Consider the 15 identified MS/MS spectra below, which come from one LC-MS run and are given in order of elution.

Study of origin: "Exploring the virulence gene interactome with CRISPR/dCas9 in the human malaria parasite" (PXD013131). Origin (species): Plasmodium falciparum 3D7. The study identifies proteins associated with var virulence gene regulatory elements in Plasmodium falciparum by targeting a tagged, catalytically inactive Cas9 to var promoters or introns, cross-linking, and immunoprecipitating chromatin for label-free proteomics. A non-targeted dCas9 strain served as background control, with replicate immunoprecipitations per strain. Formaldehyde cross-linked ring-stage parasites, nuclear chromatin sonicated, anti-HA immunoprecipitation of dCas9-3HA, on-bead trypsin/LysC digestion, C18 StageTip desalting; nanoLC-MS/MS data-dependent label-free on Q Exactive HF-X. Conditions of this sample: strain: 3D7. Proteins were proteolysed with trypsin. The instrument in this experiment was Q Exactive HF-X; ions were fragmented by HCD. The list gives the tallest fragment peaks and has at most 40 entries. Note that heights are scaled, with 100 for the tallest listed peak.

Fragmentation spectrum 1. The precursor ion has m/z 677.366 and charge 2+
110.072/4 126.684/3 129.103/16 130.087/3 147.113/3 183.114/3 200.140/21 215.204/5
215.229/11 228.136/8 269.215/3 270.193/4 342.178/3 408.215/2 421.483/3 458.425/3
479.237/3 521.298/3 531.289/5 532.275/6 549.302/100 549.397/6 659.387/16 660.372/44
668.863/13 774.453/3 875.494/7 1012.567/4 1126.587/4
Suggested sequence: NINHTKEQNKK
ID confidence: 99%
Explained intensity: 30% | Protein match: Merozoite surface protein 1 (MSP1, Q8I0U8) | Location: 487-497 | Observed mass: 1352.717 Da
Peak labels: H immonium = 110.072; y1-H2O = 129.103; y1-NH3 = 130.087; y1 = 147.113; a2 = 200.140; b2 = 228.136; b3 = 342.178; b4 = 479.237; p-NH3++ = 668.863; y6 = 774.453; y7 = 875.494; y8 = 1012.567; y9 = 1126.587

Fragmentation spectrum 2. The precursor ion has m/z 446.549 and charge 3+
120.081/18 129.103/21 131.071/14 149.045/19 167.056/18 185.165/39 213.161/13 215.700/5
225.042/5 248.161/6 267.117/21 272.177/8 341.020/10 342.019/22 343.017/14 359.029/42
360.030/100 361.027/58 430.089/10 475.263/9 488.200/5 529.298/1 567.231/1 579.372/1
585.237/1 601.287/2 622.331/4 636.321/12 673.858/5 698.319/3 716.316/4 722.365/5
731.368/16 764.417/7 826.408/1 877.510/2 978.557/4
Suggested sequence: KEDDLDFSNVR
ID confidence: 90%
Explained intensity: 8% | Protein match: Uncharacterized protein PF3D7_1120000 (PF11_0207, Q8IIG7) | Observed mass: 1336.625 Da
Peak labels: F immonium = 120.081; y4 = 475.263; b4 = 488.200; b5 = 601.287; y5 = 622.331; b6 = 716.316

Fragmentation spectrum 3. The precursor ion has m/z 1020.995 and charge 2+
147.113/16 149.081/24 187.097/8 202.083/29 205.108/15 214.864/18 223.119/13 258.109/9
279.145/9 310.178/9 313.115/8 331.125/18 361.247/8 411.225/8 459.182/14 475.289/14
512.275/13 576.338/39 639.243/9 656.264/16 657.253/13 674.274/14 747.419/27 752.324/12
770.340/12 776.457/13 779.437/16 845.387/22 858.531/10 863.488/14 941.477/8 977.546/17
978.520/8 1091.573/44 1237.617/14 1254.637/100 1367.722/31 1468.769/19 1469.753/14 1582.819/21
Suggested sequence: NSEQNTIYNNSSITNTIK
ID confidence: 99%
Explained intensity: 64% | Protein match: CCAAT-box DNA binding protein subunit B (PF3D7_0618000, C6KT20) | Location: 373-390 | Observed mass: 2039.975 Da
Peak labels: y1 = 147.113; b2 = 202.083; int(EQ) = 258.109; b3-H2O = 313.115; b3 = 331.125; y3 = 361.247; b4 = 459.182; y4 = 475.289; y5 = 576.338; b6-H2O = 656.264; b6-NH3 = 657.253; b6 = 674.274; b7-NH3 = 770.340; y7 = 776.457; y8 = 863.488; y10 = 1091.573; y11-NH3 = 1237.617; y11 = 1254.637; y12 = 1367.722; y13 = 1468.769; y14 = 1582.819

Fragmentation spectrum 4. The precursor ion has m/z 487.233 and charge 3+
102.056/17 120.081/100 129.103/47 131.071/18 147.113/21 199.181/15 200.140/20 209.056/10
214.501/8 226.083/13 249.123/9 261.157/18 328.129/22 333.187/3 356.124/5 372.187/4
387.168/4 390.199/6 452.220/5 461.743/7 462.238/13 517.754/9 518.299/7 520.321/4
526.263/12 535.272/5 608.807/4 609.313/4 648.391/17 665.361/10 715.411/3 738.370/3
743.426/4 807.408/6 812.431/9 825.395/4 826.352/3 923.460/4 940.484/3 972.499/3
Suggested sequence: ENFEQFFKENK
ID confidence: 99%
Explained intensity: 64% | Protein match: 2-oxoisovalerate dehydrogenase subunit alpha (PF3D7_1312600, Q8IEJ6) | Location: 409-419 | Observed mass: 1458.677 Da
Peak labels: a1 = 102.056; F immonium = 120.081; y1-H2O = 129.103; y1 = 147.113; b2-H2O = 226.083; y2 = 261.157; y5++ = 333.187; y3-H2O = 372.187; y3 = 390.199; y7-H2O++ = 461.743; y7-NH3++ = 462.238; y4 = 518.299; y8-H2O++ = 526.263; y8++ = 535.272; y9++ = 608.807; y9++ isotope = 609.313; y5 = 665.361; y6 = 812.431; y7-NH3 = 923.460; y7 = 940.484

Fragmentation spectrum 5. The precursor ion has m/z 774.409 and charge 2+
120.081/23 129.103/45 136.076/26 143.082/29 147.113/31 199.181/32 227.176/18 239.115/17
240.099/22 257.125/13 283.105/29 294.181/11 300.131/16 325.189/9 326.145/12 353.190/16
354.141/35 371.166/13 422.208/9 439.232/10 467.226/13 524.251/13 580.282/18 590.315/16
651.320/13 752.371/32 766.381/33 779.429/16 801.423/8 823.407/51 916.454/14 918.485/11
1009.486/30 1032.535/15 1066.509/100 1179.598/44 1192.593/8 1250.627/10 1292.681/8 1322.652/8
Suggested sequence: IIEYIDSPVHFSK
ID confidence: 90%
Explained intensity: 23% | Protein match: GTP-binding translation elongation factor tu family protein, putative (PF3D7_0715600, Q8IBU4) | Location: 288-300 | Observed mass: 1546.803 Da
Peak labels: F immonium = 120.081; y1-H2O = 129.103; Y immonium = 136.076; y1 = 147.113; a2 = 199.181; b2 = 227.176; y7 = 801.423; y8 = 916.454; y10 = 1192.593

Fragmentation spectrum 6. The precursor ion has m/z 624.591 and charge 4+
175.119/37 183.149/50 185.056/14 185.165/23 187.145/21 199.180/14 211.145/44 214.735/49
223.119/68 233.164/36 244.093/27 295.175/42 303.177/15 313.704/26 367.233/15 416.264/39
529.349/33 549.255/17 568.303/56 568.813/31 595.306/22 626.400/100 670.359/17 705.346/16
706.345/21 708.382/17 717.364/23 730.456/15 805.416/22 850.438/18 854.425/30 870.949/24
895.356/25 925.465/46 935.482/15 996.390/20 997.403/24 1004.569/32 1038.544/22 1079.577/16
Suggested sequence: IFNPPKVPFRDDVTNEPLIQR
ID confidence: 90%
Explained intensity: 31% | Protein match: Adenylate kinase 1 (AK1, Q8IJV6) | Location: 168-188 | Observed mass: 2494.335 Da
Peak labels: y1 = 175.119; a2 = 233.164; y2 = 303.177; y5++ = 313.704; y3 = 416.264; y4 = 529.349; y5 = 626.400; b14-NH3++ = 805.416; y14++ = 850.438; b15++ = 870.949; b16++ = 935.482

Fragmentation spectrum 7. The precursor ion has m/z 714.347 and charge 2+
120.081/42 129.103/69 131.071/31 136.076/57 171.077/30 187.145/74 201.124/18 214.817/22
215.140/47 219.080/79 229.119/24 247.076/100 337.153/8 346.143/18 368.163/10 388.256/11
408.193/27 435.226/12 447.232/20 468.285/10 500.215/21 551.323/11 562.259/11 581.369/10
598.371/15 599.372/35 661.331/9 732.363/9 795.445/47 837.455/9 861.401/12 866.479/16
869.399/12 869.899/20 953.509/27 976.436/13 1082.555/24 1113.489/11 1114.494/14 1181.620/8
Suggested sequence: DMVESAPFYIQK
ID confidence: 99%
Explained intensity: 55% | Protein match: Ribosomal protein L12, mitochondrial, putative (PF3D7_0212200, O96202) | Location: 220-231 | Observed mass: 1426.679 Da
Peak labels: F immonium = 120.081; y1-H2O = 129.103; Y immonium = 136.076; int(VE-CO) = 201.124; a2 = 219.080; int(VE) = 229.119; b2 = 247.076; b3 = 346.143; y3 = 388.256; int(PFY) = 408.193; y4 = 551.323; y6 = 795.445; y7 = 866.479; y8 = 953.509; y9 = 1082.555; y10 = 1181.620

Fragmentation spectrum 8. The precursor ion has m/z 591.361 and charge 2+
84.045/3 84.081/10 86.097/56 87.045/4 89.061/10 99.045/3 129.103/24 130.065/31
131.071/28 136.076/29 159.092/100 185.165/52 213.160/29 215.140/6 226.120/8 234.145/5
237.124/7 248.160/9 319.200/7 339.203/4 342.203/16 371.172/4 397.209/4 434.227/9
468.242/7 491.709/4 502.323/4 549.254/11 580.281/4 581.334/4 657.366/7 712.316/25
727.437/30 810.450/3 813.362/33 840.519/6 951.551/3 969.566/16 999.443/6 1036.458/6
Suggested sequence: IVEIPQIELK
ID confidence: 90%
Explained intensity: 41% | Protein match: Inner membrane complex protein 1e, putative (PF3D7_0304100, O97229) | Location: 205-214 | Observed mass: 1180.707 Da
Peak labels: E-H2O immonium = 84.045; K-NH3 immonium = 84.081; L/I immonium = 86.097; y1-H2O = 129.103; a2 = 185.165; b2 = 213.160; int(IPQ) = 339.203; b3 = 342.203; y4 = 502.323; int(PQIEL) = 581.334; y6 = 727.437; y7 = 840.519; y8-H2O = 951.551; y8 = 969.566

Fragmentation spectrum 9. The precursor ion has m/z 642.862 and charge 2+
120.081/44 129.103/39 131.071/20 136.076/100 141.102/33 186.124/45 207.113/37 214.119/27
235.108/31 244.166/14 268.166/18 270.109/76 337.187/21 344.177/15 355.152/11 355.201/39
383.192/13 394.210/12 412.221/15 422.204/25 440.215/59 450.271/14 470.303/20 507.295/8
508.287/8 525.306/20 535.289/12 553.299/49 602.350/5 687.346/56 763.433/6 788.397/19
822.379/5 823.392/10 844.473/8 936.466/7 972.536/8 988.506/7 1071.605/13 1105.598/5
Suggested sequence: NVVQEIINIDK
ID confidence: 90%
Explained intensity: 15% | Protein match: Zinc finger protein, putative (PF3D7_1440400, Q8IL66) | Location: 1230-1240 | Observed mass: 1283.709 Da
Peak labels: y1-H2O = 129.103; a2 = 186.124; b2 = 214.119; y5 = 602.350; y7 = 844.473; y8 = 972.536; y9 = 1071.605

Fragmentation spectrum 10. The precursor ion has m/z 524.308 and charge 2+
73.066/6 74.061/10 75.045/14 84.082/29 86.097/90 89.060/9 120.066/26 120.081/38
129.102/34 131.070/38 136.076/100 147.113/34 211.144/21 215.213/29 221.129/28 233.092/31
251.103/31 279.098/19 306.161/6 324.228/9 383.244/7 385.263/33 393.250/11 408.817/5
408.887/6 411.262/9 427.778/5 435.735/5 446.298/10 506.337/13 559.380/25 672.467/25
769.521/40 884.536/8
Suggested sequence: YDPLLSIVK
ID confidence: 99%
Explained intensity: 63% | Protein match: Apicomplexan specific coiled coil protein (PF3D7_0513100, C0H4D5) | Location: 22-30 | Observed mass: 1046.601 Da
Peak labels: K-NH3 immonium = 84.082; L/I immonium = 86.097; y1-H2O = 129.102; Y immonium = 136.076; y1 = 147.113; int(PL) = 211.144; a2 = 251.103; b2 = 279.098; int(PLL) = 324.228; y7++ = 385.263; int(PLLS) = 411.262; y4 = 446.298; y5 = 559.380; y6 = 672.467; y7 = 769.521

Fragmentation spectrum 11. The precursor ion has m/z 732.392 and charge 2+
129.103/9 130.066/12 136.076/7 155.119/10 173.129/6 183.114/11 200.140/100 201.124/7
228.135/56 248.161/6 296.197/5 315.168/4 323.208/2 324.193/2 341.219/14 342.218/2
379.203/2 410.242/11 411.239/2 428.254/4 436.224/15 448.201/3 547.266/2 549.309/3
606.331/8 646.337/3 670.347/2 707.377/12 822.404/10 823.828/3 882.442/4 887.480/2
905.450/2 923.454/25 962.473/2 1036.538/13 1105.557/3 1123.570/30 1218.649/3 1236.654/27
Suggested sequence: NILSITDTGIGMTK
ID confidence: 99%
Explained intensity: 86% | Protein match: Endoplasmin, putative (PF3D7_1222300, Q8I0V4) | Location: 142-155 | Observed mass: 1462.769 Da
Peak labels: y1-H2O = 129.103; int(LS-CO) = 173.129; int(LS-H2O) = 183.114; a2 = 200.140; int(LS) = 201.124; b2 = 228.135; y2 = 248.161; b3-H2O = 323.208; b3-NH3 = 324.193; b3 = 341.219; y3 = 379.203; b4-H2O = 410.242; b4 = 428.254; y4 = 436.224; y5 = 549.309; y6 = 606.331; y7 = 707.377; y8 = 822.404; y9-H2O = 905.450; y9 = 923.454; y10 = 1036.538; y11-H2O = 1105.557; y11 = 1123.570; y12-H2O = 1218.649; y12 = 1236.654

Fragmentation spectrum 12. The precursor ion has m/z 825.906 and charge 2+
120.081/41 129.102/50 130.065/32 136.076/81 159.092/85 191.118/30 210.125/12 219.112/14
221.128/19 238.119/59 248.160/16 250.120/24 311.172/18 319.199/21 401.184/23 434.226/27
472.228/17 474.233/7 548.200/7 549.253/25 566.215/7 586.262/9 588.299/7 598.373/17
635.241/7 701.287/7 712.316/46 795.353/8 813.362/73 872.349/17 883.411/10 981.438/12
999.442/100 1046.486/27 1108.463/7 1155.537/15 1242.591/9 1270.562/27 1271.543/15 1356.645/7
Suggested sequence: KYLYEGEYPVNYL
ID confidence: 90%
Explained intensity: 14% | Protein match: Malate:quinone oxidoreductase (PF3D7_0616800, C6KT09) | Location: 509-521 | Observed mass: 1649.797 Da
Peak labels: Y immonium = 136.076; y5-NH3 = 588.299; b7 = 883.411; b8 = 1046.486; b10 = 1242.591; b11 = 1356.645

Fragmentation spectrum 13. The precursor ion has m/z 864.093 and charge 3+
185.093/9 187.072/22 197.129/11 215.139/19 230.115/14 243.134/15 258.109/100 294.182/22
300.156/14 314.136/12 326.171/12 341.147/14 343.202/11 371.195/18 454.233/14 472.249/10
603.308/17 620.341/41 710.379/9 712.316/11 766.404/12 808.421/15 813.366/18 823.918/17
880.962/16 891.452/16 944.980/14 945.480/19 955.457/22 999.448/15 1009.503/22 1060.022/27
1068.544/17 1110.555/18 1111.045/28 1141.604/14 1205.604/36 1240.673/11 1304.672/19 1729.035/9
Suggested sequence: AGELTTEEIDNIVHIM(ox)STPTQFK
ID confidence: 99%
Explained intensity: 79% | Protein match: 40S ribosomal protein S18, putative (PF3D7_1126200, Q8IIA2) | Location: 58-80 | Observed mass: 2589.257 Da
Peak labels: int(GE) = 187.072; int(LT-H2O) = 197.129; int(LT) = 215.139; a3 = 230.115; int(EL) = 243.134; b3 = 258.109; y2 = 294.182; int(GEL) = 300.156; a4 = 343.202; b4 = 371.195; b5-H2O = 454.233; y10++ = 603.308; y5 = 620.341; y13++ = 766.404; y7 = 808.421; b8-H2O = 813.366; y14++ = 823.918; y16++ = 944.980; y16++ isotope = 945.480; y8 = 955.457; y17++ = 1009.503; y18++ = 1060.022; y9 = 1068.544; y19++ = 1110.555; y10-CH4SO = 1141.604; y10 = 1205.604; y11-CH4SO = 1240.673; y11 = 1304.672

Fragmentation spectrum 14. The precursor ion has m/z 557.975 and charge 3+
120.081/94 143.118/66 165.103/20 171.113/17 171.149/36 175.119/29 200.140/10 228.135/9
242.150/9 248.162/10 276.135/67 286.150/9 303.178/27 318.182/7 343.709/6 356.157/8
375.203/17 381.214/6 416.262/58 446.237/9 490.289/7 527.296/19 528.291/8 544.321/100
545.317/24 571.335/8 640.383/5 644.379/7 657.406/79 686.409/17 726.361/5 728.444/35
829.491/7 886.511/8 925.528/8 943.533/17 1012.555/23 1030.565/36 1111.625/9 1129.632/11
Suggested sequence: VVNFHELFPVLETK
ID confidence: 90%
Explained intensity: 18% | Protein match: Uncharacterized protein (PF3D7_1248700, Q8I4U7) | Location: 721-734 | Observed mass: 1670.903 Da
Peak labels: F immonium = 120.081; a2 = 171.149; y2 = 248.162; y6++ = 343.709; y4 = 490.289; y6 = 686.409; b6 = 726.361

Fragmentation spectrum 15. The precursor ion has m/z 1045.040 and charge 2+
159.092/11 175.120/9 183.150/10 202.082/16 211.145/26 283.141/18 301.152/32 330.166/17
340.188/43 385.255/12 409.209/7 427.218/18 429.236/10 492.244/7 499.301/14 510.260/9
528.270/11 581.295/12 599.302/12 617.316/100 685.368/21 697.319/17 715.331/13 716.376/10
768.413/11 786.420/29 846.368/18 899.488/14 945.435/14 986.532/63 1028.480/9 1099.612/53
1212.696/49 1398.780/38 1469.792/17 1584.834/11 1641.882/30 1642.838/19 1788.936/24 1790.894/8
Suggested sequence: NSVFGDAWLLSLTGENPLR
ID confidence: 99%
Explained intensity: 59% | Protein match: Kelch domain-containing protein, putative (PF3D7_1468100, Q8IKF6) | Location: 1230-1248 | Observed mass: 2088.065 Da
Peak labels: W immonium = 159.092; y1 = 175.120; int(PL-CO) = 183.150; b2 = 202.082; int(PL) = 211.145; b3-H2O = 283.141; b3 = 301.152; y3 = 385.255; y4 = 499.301; y6 = 685.368; y7-H2O = 768.413; y7 = 786.420; y8 = 899.488; y9 = 986.532; y10 = 1099.612; y11 = 1212.696; y12 = 1398.780; y13 = 1469.792; y14 = 1584.834; y15 = 1641.882; y16 = 1788.936